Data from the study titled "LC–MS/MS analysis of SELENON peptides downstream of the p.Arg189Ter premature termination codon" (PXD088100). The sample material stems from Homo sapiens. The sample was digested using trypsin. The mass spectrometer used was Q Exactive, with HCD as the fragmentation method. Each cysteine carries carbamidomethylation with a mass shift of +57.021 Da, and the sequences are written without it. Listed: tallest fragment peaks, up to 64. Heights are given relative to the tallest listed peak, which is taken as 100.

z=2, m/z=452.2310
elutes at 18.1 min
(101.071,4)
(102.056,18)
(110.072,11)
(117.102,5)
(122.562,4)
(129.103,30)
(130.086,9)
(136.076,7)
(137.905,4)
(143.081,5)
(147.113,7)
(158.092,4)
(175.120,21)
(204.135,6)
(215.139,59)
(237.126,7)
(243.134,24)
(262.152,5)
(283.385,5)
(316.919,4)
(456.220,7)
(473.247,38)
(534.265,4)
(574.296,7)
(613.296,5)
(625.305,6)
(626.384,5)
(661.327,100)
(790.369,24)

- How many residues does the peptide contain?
  8 amino acid residues.

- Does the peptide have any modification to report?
  None to report.

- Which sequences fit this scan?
  LESTPNSR (high, 99%)

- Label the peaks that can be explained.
  175.120: y1 | 262.152: y2 | 473.247: y4 | 237.126: y4++ | 574.296: y5 | 661.327: y6 | 790.369: y7 | 243.134: b2 | 158.092: y1-NH3 | 456.220: y4-NH3 | 215.139: a2 | 102.056: immonium E

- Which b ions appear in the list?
  b2.

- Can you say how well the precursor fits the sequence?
  The calculated m/z is 452.2302, so the error is +1.9 ppm.

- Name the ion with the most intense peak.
  The peak at m/z 661.327 is the ion y6, which here means the last 6 residues (STPNSR), charge 1+.